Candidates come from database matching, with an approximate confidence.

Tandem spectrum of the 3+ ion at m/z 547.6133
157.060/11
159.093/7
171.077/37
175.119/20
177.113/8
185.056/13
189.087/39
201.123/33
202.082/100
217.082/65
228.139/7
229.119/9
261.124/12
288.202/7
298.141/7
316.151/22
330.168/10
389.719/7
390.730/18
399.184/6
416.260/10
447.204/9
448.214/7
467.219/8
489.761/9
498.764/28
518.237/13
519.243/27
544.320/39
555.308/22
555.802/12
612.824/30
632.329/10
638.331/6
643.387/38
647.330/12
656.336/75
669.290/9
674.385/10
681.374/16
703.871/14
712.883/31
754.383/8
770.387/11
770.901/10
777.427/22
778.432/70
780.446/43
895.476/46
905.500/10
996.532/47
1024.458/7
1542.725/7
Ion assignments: 175.119 (y1) | 189.087 (a2) | 201.123 (int(LS)) | 217.082 (b2) | 229.119 (int(DL)) | 288.202 (y2) | 298.141 (int(DLS-H2O)) | 316.151 (int(DLS)) | 330.168 (b3) | 390.730 (y6 2+) | 399.184 (b4-H2O) | 416.260 (y3) | 489.761 (y8-H2O 2+) | 498.764 (y8 2+) | 544.320 (y4) | 555.308 (y9 2+) | 612.824 (y10 2+) | 643.387 (y5) | 647.330 (y11-H2O 2+) | 656.336 (y11 2+) | 703.871 (y12-H2O 2+) | 712.883 (y12 2+) | 770.387 (y13 2+) | 780.446 (y6) | 895.476 (y7) | 996.532 (y8)
Interpretation: TDLSDLTDHVQQLR, 99%
Modified residues: none; Molecular formula: C68H113N21O26; Monoisotopic mass: 1639.8166 Da; Error: +0.9 ppm; Order taken from the database: none

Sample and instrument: The biological material was derived from Mus musculus. The digesting enzyme was trypsin. The fragmentation method was HCD, and the measurements were made on Orbitrap Exploris 480.